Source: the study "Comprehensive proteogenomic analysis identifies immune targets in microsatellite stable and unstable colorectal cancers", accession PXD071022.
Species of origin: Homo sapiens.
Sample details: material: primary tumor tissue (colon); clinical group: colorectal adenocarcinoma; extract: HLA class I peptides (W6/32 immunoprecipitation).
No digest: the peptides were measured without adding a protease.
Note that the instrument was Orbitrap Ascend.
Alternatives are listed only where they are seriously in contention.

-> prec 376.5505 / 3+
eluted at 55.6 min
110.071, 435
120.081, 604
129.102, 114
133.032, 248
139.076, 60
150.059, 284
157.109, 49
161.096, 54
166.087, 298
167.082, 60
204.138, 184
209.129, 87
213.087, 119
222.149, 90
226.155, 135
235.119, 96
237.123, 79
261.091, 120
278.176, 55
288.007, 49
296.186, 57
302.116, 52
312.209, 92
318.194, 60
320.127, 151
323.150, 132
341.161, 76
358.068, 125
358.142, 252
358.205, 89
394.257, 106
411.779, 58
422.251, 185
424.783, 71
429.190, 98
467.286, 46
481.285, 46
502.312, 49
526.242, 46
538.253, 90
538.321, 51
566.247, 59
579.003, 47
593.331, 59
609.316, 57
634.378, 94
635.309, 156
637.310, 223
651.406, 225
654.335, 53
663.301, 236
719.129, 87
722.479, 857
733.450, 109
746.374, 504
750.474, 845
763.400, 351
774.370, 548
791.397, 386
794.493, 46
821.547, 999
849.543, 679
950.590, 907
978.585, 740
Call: RPGRALVVEM (99%)
PTMs: none | Error: +1.4 ppm | Explained intensity: 45% | Cleavages seen: 6 of 9 | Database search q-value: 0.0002 | Taxon: Homo sapiens | Order taken from the database: R1-R4
Ions assigned: 150.059 is y1+, 261.091 is y2-H2O+, 467.286 is b4+, 481.285 is b9-NH3++, 538.321 is b5+, 634.378 is b6-NH3+, 651.406 is b6+, 722.479 is a7+, 733.450 is b7-NH3+, 750.474 is b7+, 821.547 is a8+, 849.543 is b8+, 950.590 is a9+, 978.585 is b9+